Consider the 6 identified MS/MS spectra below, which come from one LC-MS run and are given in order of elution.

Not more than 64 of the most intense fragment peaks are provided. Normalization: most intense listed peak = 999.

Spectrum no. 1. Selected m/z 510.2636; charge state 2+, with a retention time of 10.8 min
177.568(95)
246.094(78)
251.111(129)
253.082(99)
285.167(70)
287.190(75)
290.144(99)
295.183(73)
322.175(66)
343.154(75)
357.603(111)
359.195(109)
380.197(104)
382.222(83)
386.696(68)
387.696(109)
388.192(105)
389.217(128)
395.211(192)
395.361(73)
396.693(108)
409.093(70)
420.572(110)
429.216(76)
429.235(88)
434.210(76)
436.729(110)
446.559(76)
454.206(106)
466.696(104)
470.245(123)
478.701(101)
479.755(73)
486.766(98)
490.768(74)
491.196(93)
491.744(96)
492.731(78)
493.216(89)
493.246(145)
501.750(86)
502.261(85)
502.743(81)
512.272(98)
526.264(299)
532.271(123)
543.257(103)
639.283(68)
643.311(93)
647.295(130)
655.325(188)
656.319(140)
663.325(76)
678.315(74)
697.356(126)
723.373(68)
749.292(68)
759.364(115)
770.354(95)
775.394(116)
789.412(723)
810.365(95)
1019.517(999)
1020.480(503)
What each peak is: precursor at 1019.52 | y7 at 789.41 | y7++ at 395.21 | b4-H2O at 470.25 | y5 at 532.27 | b7 at 759.36 | y6-H2O at 643.31 | precursor-NH3++ at 501.75 | y7-NH3++ at 386.70
Assignment: MVKEAEANK (0.90)

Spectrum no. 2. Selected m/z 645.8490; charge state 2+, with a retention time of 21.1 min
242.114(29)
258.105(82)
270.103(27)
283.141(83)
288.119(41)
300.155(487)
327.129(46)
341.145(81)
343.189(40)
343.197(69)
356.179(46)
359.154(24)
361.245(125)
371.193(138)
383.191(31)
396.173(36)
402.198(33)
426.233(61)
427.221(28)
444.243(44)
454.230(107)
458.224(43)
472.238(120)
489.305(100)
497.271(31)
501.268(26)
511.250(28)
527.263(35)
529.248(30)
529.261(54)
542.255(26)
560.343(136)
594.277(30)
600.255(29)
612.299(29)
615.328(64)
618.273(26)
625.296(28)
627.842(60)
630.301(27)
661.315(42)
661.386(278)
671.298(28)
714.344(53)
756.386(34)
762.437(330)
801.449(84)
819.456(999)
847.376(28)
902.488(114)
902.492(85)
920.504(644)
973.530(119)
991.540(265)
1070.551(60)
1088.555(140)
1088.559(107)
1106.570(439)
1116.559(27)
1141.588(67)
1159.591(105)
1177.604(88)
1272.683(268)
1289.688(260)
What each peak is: y8 at 819.46 | y9 at 920.50 | b3 at 300.16 | y11 at 1106.57 | y7 at 762.44 | y6 at 661.39 | y10 at 991.54 | b4 at 371.19 | y5 at 560.34 | y3 at 361.25 | b5 at 472.24 | y10-H2O at 973.53 | y11-H2O at 1088.56 | b5-H2O at 454.23 | y12-H2O at 1159.59 | y4 at 489.31 | y12 at 1177.60 | y9-H2O at 902.49 | y8-H2O at 801.45 | a4 at 343.20 | b6 at 529.26 | a5 at 444.24 | DAT internal at 288.12 | TTAQ internal at 402.20 | b7-H2O at 612.30 | b6-H2O at 511.25 | b7 at 630.30 | a6 at 501.27 | ADAT internal at 359.15
Assignment: LADATGTTAQTIK (0.99)

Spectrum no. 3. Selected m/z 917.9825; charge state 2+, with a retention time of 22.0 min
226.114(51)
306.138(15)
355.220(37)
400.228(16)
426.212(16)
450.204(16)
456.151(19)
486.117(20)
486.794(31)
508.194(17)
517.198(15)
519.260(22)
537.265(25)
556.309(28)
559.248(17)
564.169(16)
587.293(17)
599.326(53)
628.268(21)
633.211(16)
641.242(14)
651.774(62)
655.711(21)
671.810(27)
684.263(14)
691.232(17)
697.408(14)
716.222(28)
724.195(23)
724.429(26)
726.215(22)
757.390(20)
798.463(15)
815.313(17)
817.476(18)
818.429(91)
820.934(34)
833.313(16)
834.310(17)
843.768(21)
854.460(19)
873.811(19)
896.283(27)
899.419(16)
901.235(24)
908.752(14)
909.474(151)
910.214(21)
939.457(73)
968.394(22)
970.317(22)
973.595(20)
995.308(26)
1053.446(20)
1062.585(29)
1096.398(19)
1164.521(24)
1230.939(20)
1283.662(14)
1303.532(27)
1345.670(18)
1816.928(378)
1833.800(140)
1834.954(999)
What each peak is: precursor at 1834.95 | precursor-NH3++ at 909.47 | y14++ at 818.43 | y8 at 939.46 | y5 at 599.33 | y3 at 400.23
Assignment: QAPQKPFVQPDAQPQR (0.90)

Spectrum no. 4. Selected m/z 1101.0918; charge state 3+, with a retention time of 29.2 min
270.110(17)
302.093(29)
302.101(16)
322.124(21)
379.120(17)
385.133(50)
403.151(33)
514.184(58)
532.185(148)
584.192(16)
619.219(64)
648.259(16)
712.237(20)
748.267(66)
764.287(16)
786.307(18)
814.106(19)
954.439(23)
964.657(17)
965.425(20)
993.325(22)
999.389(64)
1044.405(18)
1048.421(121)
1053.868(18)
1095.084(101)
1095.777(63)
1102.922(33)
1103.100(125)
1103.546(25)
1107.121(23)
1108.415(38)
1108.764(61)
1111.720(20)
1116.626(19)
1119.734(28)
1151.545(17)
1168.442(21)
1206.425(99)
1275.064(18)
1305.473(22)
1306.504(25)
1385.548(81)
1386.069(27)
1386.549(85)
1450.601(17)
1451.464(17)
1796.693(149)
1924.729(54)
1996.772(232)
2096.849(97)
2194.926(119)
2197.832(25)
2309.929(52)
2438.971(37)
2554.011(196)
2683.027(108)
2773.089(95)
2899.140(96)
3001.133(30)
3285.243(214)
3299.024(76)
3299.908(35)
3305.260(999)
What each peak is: y19 at 1996.77 | y24 at 2554.01 | y17 at 1796.69 | b5 at 532.19 | y20++ at 1048.42 | y21 at 2194.93 | y25 at 2683.03 | precursor-H2O+++ at 1095.08 | b11 at 1206.43 | y27 at 2899.14 | y26++ at 1385.55 | b7 at 748.27 | b6 at 619.22 | b5-H2O at 514.18 | y22 at 2309.93 | b4-H2O at 385.13 | y23 at 2438.97 | b4 at 403.15 | b12 at 1305.47 | b3 at 302.10 | y6 at 648.26
Assignment: DGETESEDEDVVAEGADEDRGEFGDDDEGGR (0.90)

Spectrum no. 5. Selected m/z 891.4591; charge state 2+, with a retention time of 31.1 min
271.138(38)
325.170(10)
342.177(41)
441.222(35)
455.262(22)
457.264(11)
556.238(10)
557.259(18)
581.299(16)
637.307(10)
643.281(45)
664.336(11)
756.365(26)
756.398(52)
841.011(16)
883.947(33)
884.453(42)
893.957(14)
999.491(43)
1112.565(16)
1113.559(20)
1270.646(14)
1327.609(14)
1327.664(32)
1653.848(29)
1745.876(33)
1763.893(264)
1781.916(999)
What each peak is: precursor at 1781.92 | y14++ at 756.40 | y5 at 643.28 | y8 at 999.49 | y7 at 884.45 | b4 at 342.18 | b3 at 271.14 | y3 at 441.22 | y12 at 1327.66 | y16 at 1653.85 | y6 at 756.37 | b5 at 455.26 | y9 isotope at 1113.56 | y9 at 1112.57 | b7-H2O at 581.30 | y11 at 1270.65 | y12++ at 664.34 | y4 at 556.24
Assignment: QAAAIGSALDKLSDEHR (0.99)

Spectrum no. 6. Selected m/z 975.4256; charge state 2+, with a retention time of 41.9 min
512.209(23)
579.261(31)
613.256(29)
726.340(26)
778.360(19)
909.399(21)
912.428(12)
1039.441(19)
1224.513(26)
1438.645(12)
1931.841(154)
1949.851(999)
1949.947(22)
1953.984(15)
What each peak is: precursor at 1949.85 | y4 at 579.26 | b6 at 613.26 | y9 at 1224.51 | b7 at 726.34 | b5 at 512.21 | y7 at 909.40 | y6 at 778.36 | b8 at 912.43 | y11 at 1438.65
Assignment: ESTGHTLWEMAQWMDK (0.90)

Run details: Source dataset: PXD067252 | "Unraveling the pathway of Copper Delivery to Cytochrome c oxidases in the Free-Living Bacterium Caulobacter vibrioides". Species: Caulobacter vibrioides NA1000. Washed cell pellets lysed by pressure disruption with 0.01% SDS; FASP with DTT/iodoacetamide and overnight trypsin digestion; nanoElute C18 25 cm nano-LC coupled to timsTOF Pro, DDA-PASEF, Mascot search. Conditions of this sample: strain: NA1000; material: whole cells. Enzymatic digestion was performed using trypsin. MS used: timsTOF Pro.